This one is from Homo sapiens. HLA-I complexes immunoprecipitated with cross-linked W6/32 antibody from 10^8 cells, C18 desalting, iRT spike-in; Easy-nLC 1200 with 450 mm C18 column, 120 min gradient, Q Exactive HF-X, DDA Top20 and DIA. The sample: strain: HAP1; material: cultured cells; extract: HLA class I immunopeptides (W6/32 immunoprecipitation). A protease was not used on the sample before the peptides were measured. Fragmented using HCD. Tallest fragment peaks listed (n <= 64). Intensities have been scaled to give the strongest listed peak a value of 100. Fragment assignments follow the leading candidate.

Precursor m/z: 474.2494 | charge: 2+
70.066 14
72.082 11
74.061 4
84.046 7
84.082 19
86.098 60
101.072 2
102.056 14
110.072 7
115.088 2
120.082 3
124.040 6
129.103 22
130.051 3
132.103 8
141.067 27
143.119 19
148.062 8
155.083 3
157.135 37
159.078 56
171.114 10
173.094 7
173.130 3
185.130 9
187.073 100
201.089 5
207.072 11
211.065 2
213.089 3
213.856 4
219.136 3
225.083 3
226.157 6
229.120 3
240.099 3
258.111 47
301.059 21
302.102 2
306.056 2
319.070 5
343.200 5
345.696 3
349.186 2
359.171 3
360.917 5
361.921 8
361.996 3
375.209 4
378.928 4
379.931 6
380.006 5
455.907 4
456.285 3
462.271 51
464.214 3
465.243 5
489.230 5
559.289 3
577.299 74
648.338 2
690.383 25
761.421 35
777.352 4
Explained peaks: imm E-18 at 84.046, imm L/I at 86.098, imm E at 102.056, y1 at 132.103, AI-28 internal at 157.135, a2 at 159.078, EA-28 internal at 173.094, AI internal at 185.130, b2 at 187.073, EA internal at 201.089, y2 at 219.136, ID internal at 229.120, b3-18 at 240.099, b3 at 258.111, y6^2 at 345.696, DSR internal at 359.171, y4 at 462.271, p-18^2 at 465.243, y5-18 at 559.289, y5 at 577.299, y6 at 690.383, y7 at 761.421
Ranked matches:
- GEAIDSRSL	99%
Monoisotopic mass: 946.4720 Da
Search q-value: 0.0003